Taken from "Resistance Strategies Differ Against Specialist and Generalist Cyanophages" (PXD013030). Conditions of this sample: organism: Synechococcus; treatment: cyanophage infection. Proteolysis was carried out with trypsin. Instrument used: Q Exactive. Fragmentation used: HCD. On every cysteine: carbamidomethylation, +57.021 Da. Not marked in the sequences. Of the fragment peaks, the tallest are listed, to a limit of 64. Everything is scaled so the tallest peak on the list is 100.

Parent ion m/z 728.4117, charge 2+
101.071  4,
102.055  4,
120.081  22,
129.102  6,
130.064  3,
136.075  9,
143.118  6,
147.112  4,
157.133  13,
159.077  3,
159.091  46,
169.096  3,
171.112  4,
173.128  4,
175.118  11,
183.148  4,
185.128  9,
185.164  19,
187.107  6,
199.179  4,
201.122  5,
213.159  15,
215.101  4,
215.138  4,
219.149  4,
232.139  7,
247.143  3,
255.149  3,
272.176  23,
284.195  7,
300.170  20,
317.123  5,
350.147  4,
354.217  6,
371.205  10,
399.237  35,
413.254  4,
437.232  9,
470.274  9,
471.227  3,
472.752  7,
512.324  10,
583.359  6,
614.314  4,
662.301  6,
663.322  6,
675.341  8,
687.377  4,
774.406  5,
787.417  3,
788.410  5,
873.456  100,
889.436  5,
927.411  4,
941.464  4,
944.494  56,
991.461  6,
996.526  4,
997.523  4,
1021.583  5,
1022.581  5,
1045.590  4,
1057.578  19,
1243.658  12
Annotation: {"101.071": "immonium Q", "157.133": "internal IA-CO", "159.091": "immonium W", "169.096": "internal AP", "175.118": "y1", "185.128": "internal IA", "185.164": "a2", "213.159": "b2", "215.138": "internal IT", "272.176": "internal IW-CO", "300.170": "internal IW", "371.205": "internal WIA", "399.237": "b3", "413.254": "internal IWI", "437.232": "y7++", "472.752": "y8++", "512.324": "b4", "583.359": "b5", "663.322": "y5", "873.456": "y7", "944.494": "y8", "1057.578": "y9", "1243.658": "y10"}
First choice: VIWIAPITQQMR [almost certain, 99%]
Formula: C67H110N18O16S
Error: +1.4 ppm
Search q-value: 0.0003
Order not fixed by the main ion series: V1-I2, P6-I7, T8-M11